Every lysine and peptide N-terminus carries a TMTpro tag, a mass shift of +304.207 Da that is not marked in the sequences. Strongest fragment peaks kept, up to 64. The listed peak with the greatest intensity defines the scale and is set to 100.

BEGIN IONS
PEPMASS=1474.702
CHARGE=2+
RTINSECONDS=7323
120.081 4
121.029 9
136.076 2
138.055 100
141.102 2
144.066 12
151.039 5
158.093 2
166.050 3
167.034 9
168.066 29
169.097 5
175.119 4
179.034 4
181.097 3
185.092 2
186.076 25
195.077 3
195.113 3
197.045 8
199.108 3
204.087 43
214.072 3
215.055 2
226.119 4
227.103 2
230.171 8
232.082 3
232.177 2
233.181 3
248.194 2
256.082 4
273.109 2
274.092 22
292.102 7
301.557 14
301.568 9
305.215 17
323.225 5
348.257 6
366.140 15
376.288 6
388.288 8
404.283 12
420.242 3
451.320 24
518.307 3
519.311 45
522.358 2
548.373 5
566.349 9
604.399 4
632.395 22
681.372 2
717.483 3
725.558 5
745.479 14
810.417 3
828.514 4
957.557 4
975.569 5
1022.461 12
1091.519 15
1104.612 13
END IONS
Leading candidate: VDIITEEMPENALPS[Phospho]DEDDK [very high, 99%]
Mods: phosphorylation on S15 | Formula: C110[13C]14H201N24[15N]4O49PS | Calculated monoisotopic mass: 2947.3907 Da | Bonds covered: 10 of 19 | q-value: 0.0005 | Protein: AP-3 complex subunit delta-1 (Ap3d1, O54774) | Species: Mus musculus
Fragment ions: 305.22 -> intact tag, 376.29 -> a1, 404.28 -> b1, 451.32 -> y1, 519.31 -> b2, 566.35 -> y2, 604.40 -> a3, 632.40 -> b3, 681.37 -> y3, 717.48 -> a4, 745.48 -> b4, 810.42 -> y4, 828.51 -> b5-H2O, 957.56 -> b6-H2O, 975.57 -> b6, 1091.52 -> y7-H3PO4, 1104.61 -> b7

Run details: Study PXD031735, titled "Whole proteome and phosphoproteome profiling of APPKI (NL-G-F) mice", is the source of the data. Biological source: Mus musculus. Sample conditions: material: brain. Proteins were digested with trypsin. Acquired on Q Exactive HF with HCD.